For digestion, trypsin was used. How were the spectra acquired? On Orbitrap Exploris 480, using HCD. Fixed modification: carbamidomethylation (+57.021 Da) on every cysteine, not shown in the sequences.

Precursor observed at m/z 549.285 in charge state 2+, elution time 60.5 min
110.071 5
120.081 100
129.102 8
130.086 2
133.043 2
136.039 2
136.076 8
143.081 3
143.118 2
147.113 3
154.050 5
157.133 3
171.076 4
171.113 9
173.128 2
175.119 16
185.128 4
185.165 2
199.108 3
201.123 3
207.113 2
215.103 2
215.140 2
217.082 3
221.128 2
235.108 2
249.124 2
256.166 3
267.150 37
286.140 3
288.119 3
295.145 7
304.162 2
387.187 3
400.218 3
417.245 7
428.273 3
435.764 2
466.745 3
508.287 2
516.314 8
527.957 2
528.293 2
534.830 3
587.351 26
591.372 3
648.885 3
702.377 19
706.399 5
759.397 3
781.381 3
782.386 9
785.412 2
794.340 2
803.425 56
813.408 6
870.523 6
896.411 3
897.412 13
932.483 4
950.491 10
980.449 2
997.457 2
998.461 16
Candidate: FFTDAVLER (prob. 0.99)
PTMs: none
Formula: C51H76N12O15
Cleavages seen: 8 of 8
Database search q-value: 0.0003
Observed mass: 1096.555 Da
Order taken from the database: none
Fragment assignments:
immonium F 120.081
y_7 803.425
a_2 267.150
y_5 587.351
y_6 702.377
y_1 175.119
y_8 950.491
internal AV 171.113
y_4 516.314
b_2 295.145
y_3 417.245
y_8-H2O 932.483
internal TD 217.082
internal TDA 288.119
y_8-H2O(2+) 466.745
y_3-NH3 400.218
internal DAV 286.140
internal TDAV 387.187
internal AV-CO 143.118
y_2 304.162
internal FT 249.124
y_7-H2O 785.412
internal FT-CO 221.128